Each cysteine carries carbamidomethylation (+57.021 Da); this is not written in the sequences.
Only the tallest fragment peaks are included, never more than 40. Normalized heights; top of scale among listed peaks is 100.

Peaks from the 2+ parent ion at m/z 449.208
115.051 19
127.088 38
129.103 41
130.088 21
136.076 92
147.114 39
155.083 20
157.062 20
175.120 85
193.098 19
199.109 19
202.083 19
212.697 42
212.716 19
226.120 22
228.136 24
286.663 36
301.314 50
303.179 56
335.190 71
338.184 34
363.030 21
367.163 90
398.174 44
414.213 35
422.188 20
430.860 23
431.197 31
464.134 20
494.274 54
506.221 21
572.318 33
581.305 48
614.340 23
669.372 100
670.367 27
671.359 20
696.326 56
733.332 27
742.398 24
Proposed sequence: SNDSGVYR - confident, 98%
PTMs: none
Calculated monoisotopic mass: 896.3988 Da
Explained intensity: 26%
Backbone bonds with an ion: 5 of 7
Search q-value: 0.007
Measured neutral mass: 896.401 Da
Residues the ladder does not order: S1-N2, G5-V6
Matched peaks: y1 175.120 | y2 338.184 | y4 494.274 | y5 581.305 | y6 696.326 | b2 202.083 | imm(Y) 136.076

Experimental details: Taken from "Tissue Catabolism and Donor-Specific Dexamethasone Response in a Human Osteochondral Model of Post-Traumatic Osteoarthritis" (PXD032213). The sample comes from Homo sapiens. Recorded for this sample: material: explant culture medium; clinical group: normal (Collins grade 0-1); treatment: mechanical injury + TNF-alpha/IL-6/sIL-6R; dose: 60% strain impact; 25 ng/mL TNF-alpha + 50 ng/mL IL-6 + 250 ng/mL sIL-6R; time: pooled medium days 3-21; medium: low-glucose phenol red-free DMEM. The enzyme used for digestion was trypsin. Which instrument and fragmentation? Q Exactive HF-X and HCD.